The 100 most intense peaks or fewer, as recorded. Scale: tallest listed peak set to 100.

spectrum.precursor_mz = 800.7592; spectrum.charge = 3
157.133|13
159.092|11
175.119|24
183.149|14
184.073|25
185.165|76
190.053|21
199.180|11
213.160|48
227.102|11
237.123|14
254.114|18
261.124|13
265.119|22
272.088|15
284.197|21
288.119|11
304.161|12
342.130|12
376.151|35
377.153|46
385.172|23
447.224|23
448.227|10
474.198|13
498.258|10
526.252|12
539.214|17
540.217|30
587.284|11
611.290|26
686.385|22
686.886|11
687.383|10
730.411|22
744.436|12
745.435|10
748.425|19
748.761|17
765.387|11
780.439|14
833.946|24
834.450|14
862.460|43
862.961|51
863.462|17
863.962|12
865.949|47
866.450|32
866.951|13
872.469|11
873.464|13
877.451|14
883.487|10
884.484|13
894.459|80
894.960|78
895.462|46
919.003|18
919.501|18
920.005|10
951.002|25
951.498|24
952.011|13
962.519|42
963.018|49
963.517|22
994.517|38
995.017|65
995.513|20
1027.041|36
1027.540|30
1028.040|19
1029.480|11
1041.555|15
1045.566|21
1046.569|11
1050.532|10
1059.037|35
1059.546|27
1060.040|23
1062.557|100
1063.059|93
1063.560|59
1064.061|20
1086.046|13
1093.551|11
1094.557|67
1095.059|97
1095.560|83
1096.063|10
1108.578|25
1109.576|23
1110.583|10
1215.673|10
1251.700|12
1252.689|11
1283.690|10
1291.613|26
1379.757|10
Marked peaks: 175.119 y1; 304.161 y2; 730.411 y6; 877.451 y7; 865.949 y14²⁺; 894.459 y15²⁺; 951.002 y16²⁺; 994.517 y17²⁺; 1059.037 y18²⁺; 1094.557 y19²⁺; 213.160 b2; 284.197 b3; 833.946 y14-CH4SO²⁺; 862.460 y15-CH4SO²⁺; 919.003 y16-CH4SO²⁺; 962.519 y17-CH4SO²⁺; 1027.041 y18-CH4SO²⁺; 1050.532 y18-NH3²⁺; 1062.557 y19-CH4SO²⁺; 1086.046 y19-NH3²⁺; 185.165 a2; 288.119 int. AES; 834.450 y14-CH4SO²⁺ M+1; 862.961 y15-CH4SO²⁺ M+1; 863.462 y15-CH4SO²⁺ M+2; 863.962 y15-CH4SO²⁺ M+3; 866.450 y14²⁺ M+1; 866.951 y14²⁺ M+2; 894.960 y15²⁺ M+1; 895.462 y15²⁺ M+2; 919.501 y16-CH4SO²⁺ M+1; 920.005 y16-CH4SO²⁺ M+2; 951.498 y16²⁺ M+1; 963.018 y17-CH4SO²⁺ M+1; 963.517 y17-CH4SO²⁺ M+2; 995.017 y17²⁺ M+1; 995.513 y17²⁺ M+2; 1027.540 y18-CH4SO²⁺ M+1; 1028.040 y18-CH4SO²⁺ M+2; 1059.546 y18²⁺ M+1; 1060.040 y18²⁺ M+2; 1063.059 y19-CH4SO²⁺ M+1; 1063.560 y19-CH4SO²⁺ M+2; 1064.061 y19-CH4SO²⁺ M+3; 1095.059 y19²⁺ M+1; 1095.560 y19²⁺ M+2; 1096.063 y19²⁺ M+3
Candidate peptides:
#1 VLAESLGPLRENPFM(ox)LLEAER	99%
Molecular formula: C106H174N28O33S | Bonds covered: 10 of 20 | From protein: Taperin (TPRN, Q4KMQ1) | Position in protein: 48-68 | Taxon: Homo sapiens | Residues whose order the peaks leave open: V1-L2, P8-F14, L16-A19

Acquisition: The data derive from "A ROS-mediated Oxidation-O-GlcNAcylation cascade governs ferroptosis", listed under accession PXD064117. The sample was prepared from Homo sapiens. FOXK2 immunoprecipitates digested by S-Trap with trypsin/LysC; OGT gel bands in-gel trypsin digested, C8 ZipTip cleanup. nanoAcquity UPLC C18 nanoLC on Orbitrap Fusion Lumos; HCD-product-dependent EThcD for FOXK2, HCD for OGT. Sample conditions: material: gel band of OGT protein; extract: SDS-PAGE in-gel trypsin digest. The digest was prepared with trypsin. Instrument: Orbitrap Fusion Lumos (fragmentation by HCD).